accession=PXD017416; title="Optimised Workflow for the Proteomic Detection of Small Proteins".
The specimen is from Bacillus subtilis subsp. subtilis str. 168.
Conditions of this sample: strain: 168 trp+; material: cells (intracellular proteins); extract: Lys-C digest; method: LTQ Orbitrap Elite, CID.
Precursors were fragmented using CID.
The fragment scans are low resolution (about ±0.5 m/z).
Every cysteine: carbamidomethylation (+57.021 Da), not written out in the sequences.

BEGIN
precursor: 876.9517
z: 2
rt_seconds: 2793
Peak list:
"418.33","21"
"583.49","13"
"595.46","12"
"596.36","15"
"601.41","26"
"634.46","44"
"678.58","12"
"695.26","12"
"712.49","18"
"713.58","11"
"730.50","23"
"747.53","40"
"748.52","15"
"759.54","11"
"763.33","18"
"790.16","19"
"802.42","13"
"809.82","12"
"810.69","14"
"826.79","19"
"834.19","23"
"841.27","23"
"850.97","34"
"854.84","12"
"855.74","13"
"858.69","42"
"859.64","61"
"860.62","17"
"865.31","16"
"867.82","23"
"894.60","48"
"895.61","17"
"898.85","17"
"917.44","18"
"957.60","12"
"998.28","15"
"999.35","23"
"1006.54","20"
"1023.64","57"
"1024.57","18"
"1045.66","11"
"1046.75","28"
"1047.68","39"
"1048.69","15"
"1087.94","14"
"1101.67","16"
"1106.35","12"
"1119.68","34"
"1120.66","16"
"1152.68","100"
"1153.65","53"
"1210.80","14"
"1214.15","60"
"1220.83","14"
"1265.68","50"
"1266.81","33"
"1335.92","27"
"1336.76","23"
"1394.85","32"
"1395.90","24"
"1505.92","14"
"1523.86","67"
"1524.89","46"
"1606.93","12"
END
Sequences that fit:
1. TKEEIEQ(deam)FLTDSLAK [0.98]
Modifications: deamidation on Q7 | Precursor error: +3.4 ppm | Matched intensity: 58% | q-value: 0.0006 | Species: Bacillus subtilis | Observed mass: 1751.889 Da | Order not shown by the fragments: S12-A14
Ion assignments: 1152.68 y10, 1523.86 y13, 859.64 b7, 1023.64 y9, 1153.65 y10 iso1, 1265.68 y11, 894.60 y8, 1524.89 y13 iso1, 634.46 y6, 747.53 y7, 1119.68 b9, 1266.81 y11 iso1, 1394.85 y12, 601.41 b5, 1395.90 y12 iso1, 730.50 b6, 418.33 y4, 1006.54 b8, 826.79 y14 2+, 712.49 b6-H2O, 1024.57 y9 iso1, 895.61 y8 iso1, 860.62 b7 iso1, 1120.66 b9 iso1, 1101.67 b9-H2O, 748.52 y7 iso1, 1220.83 b10, 583.49 b5-H2O, 1606.93 b14